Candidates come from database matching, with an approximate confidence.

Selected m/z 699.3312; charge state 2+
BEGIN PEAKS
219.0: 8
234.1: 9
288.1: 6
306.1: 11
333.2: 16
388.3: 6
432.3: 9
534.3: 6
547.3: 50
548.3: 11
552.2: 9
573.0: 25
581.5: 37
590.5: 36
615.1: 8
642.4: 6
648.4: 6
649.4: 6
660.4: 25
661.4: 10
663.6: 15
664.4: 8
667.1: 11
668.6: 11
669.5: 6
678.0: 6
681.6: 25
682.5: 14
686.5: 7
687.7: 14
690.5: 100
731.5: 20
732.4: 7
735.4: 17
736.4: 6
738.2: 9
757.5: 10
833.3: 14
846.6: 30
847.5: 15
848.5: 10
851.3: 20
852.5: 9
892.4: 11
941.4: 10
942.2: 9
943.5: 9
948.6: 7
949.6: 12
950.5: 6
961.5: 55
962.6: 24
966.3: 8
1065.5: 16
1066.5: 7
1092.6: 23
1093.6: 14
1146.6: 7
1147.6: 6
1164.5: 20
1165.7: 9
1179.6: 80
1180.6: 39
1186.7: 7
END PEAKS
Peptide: AFSMDDAIDVVSK 99%
PTMs: none | Formula: C60H96N14O22S | Theoretical neutral mass: 1396.6544 Da | Mass error: -4.7 ppm | Matched intensity: 73% | Backbone bonds with an ion: 10 of 12 | Protein: Alpha-1,4 glucan phosphorylase (SAMN02745229_03472, A0A1M6D8T3) | Taxon: Butyrivibrio fibrisolvens | Residues the ladder does not order: A1-F2, S12-K13
Peak assignments:
234.1 y2
333.2 y3
432.3 y4
547.3 y5
660.4 y6
731.5 y7
846.6 y8
961.5 y9
1092.6 y10
1179.6 y11
590.5 y11²⁺
306.1 b3
552.2 b5
738.2 b7
851.3 b8
966.3 b9
1065.5 b10
1164.5 b11
642.4 y6-H2O
581.5 y11-H2O²⁺
288.1 b3-H2O
534.3 b5-H2O
649.4 b6-H2O
833.3 b8-H2O
1146.6 b11-H2O
690.5 prec-H2O²⁺
548.3 y5+i
661.4 y6+i
732.4 y7+i
847.5 y8+i
852.5 b8+i
962.6 y9+i
1066.5 b10+i
1093.6 y10+i
1165.7 b11+i
1180.6 y11+i

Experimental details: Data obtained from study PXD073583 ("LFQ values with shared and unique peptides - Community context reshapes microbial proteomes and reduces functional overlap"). Conditions of this sample: medium: YCFA medium. The digesting enzyme was trypsin. Fragmentation was carried out by CID. Fragments were measured at unit resolution, so match them within 0.5 m/z.